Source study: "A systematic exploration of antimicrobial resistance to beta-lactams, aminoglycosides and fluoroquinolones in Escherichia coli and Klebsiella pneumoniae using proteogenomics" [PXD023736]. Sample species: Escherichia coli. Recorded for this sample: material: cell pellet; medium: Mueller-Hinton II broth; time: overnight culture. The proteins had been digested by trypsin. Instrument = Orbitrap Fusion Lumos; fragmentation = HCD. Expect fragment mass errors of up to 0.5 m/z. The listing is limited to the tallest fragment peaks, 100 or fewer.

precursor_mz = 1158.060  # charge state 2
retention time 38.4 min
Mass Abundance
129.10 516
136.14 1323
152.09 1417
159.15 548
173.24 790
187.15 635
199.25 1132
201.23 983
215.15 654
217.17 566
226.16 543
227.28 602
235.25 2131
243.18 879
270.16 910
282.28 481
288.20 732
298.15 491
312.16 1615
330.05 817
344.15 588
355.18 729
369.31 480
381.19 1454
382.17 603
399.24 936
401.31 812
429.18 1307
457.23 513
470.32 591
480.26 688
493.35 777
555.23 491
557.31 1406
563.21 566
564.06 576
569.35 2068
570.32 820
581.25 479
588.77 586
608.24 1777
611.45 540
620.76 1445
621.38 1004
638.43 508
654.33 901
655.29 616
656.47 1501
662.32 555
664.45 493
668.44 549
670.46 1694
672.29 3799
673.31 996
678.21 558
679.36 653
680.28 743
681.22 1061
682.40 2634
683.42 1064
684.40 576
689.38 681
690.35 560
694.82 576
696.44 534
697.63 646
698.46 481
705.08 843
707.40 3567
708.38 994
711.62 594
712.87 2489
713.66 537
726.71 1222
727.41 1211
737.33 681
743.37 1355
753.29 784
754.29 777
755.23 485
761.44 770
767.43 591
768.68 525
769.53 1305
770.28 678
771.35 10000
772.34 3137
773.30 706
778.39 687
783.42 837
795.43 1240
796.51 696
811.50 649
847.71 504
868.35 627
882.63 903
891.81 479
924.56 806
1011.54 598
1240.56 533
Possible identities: {"SGM[Oxidation]HQDVPKEDVIIESVTVSE": "high, 99%"}
PTMs: oxidation on M3
Elemental formula: C97H159N25O38S
Theoretical neutral mass: 2314.0999 Da
Bonds covered: 10 of 20
Source protein: Peptidyl-prolyl cis-trans isomerase B (ppiB, P23869)
Observed mass: 2314.105 Da
Stretches of unproven order: S1-H4, K9-D11, S16-V19, S20-E21
Interpreted peaks:
235.25: y(2) +SE
621.38: y(6)
429.18: b(4)
557.31: b(5) +Q
672.29: b(6) +D
771.35: b(7) +V
868.35: b(8) +P
1240.56: b(11) +KED
620.76: b(11)++
670.46: b(12)++ +V
783.42: b(14)++ +II
217.17: y(2)-H2O
654.33: b(6)-H2O
753.29: b(7)-H2O
743.37: a(7)
673.31: b(6) iso1
772.34: b(7) iso1